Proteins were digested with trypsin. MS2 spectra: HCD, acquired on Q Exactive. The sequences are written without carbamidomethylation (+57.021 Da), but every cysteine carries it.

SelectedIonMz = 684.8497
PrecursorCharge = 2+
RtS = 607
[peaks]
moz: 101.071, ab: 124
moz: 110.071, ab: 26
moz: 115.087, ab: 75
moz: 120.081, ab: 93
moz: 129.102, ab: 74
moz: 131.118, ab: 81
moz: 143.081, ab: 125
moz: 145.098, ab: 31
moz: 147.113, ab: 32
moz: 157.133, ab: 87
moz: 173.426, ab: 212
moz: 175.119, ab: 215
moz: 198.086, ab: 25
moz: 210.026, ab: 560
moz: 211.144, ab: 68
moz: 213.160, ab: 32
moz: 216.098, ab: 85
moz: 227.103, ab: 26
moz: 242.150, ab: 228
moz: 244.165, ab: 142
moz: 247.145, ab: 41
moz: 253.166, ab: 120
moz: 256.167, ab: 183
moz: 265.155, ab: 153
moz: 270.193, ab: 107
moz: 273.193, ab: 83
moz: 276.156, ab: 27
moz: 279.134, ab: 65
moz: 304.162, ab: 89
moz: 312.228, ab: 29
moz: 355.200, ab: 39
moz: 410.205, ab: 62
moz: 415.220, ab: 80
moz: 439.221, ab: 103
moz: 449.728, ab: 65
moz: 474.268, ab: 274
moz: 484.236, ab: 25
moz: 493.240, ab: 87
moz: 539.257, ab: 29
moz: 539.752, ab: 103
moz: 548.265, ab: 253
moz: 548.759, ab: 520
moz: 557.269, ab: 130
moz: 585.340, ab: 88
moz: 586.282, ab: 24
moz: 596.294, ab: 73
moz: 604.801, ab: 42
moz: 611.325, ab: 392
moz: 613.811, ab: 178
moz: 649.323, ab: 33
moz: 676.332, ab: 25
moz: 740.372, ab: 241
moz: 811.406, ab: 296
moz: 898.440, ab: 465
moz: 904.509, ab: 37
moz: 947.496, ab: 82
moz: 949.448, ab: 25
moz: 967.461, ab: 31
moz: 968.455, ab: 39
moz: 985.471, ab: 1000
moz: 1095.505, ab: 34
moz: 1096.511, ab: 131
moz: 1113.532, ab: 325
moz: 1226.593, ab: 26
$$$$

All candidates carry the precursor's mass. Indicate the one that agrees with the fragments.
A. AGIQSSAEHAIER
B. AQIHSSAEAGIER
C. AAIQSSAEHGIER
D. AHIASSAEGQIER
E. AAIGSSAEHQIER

Final answer: C, AAIQSSAEHGIER. The matched b and y ions number 4 for A, 4 for B, 16 for C, 3 for D and 10 for E.

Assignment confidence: 0.99
Annotated peaks: 101.071 is immonium Q, 110.071 is immonium H, 115.087 is a2, 143.081 is b2, 175.119 is y1, 198.086 is QS-H2O internal, 216.098 is QS internal, 242.150 is IQ internal, 256.167 is b3, 304.162 is y2, 449.728 is y8^2+, 474.268 is y4, 484.236 is y9-H2O^2+, 493.240 is y9^2+, 548.265 is y10-H2O^2+, 548.759 is y10-NH3^2+, 557.269 is y10^2+, 604.801 is y11-H2O^2+, 611.325 is y5, 613.811 is y11^2+, 649.323 is y12^2+, 676.332 is prec-NH3^2+, 740.372 is y6, 811.406 is y7, 898.440 is y8, 967.461 is y9-H2O, 968.455 is y9-NH3, 985.471 is y9, 1096.511 is y10-NH3, 1113.532 is y10